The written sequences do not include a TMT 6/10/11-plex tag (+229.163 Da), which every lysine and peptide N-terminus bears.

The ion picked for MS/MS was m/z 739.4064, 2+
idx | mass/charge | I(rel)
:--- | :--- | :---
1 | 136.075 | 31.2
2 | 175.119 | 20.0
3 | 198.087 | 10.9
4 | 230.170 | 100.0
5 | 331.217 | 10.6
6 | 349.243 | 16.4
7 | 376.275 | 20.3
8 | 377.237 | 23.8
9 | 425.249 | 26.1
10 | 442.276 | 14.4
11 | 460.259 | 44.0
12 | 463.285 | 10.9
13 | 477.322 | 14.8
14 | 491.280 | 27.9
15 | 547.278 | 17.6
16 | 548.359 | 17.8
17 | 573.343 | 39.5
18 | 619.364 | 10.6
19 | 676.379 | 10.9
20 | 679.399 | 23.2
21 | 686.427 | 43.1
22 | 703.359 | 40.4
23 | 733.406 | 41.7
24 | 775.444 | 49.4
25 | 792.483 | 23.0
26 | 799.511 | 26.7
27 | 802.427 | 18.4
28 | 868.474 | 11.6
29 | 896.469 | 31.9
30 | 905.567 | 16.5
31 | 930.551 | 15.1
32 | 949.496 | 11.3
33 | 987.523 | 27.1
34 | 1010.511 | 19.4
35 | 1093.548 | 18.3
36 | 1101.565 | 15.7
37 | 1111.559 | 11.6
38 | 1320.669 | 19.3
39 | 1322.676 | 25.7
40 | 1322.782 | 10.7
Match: FNPDVFSPGIR
Confidence: fairly high
Competing matches: none
Mods: only the fixed ones | Molecular formula: C66[13C]4H105N16[15N]O18 | Monoisotopic mass: 1476.7928 Da | Intensity explained: 43% | Bond coverage: 7 of 10 | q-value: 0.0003 | Protein: Protein clueless (clu, A1ZAB5) | Position in protein: 820-830 | Protein's organism: Drosophila melanogaster | Precursor neutral mass: 1476.798 Da
Fragment assignments: 175.119 y1, 442.276 y4, 676.379 y6, 775.444 y7, 987.523 y9, 1101.565 y10, 377.237 b1, 491.280 b2, 703.359 b4, 802.427 b5, 949.496 b6, 425.249 y4-NH3, 349.243 a1, 463.285 a2, 230.170 cleaved tag
Probably mixed in: TEIIIMATK, 2+, precursor 739.45. Ions: 376.275 y1, 460.259 b2, 477.322 y2, 548.359 y3, 573.343 b3, 679.399 y4, 686.427 b4, 792.483 y5, 799.511 b5, 905.567 y6, 930.551 b6

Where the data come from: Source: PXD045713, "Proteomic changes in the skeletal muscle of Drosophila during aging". The sample is from Drosophila melanogaster. Conditions of this sample: run type: fraction series; strain: w1118; material: thorax (skeletal muscle), male; mixed conditions: age 1 week and 8 weeks; fraction: 4. Digest: trypsin. Instrument: Orbitrap Fusion, HCD.